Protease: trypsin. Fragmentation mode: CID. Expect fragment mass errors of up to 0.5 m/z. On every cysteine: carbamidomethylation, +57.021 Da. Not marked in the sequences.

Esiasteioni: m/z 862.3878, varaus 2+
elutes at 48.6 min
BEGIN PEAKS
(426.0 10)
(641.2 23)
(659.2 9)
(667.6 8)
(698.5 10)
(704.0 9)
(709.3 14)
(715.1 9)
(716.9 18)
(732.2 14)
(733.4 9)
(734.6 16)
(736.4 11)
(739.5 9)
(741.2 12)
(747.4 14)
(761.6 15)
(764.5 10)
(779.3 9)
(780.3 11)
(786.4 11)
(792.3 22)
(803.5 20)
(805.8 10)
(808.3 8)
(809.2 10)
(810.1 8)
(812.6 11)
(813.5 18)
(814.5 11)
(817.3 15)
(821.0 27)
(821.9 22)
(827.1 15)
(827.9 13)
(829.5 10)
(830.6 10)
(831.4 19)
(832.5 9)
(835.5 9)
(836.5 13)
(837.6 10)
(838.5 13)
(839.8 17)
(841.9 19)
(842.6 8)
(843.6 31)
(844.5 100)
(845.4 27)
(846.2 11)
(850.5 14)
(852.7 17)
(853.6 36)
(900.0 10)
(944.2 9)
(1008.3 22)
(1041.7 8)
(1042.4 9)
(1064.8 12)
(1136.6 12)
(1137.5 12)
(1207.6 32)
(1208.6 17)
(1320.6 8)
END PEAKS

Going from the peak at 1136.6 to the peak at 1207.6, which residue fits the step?
The separation is 71.0, consistent with alanine (A) at residue mass 71.0.

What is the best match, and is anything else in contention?
NECIAQFEENNSLR - 0.99

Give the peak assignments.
{"p-H2O²⁺": 853.6, "y10": 1207.6, "y8": 1008.3, "y10 iso1": 1208.6, "y6": 732.2, "y9": 1136.6, "y11": 1320.6}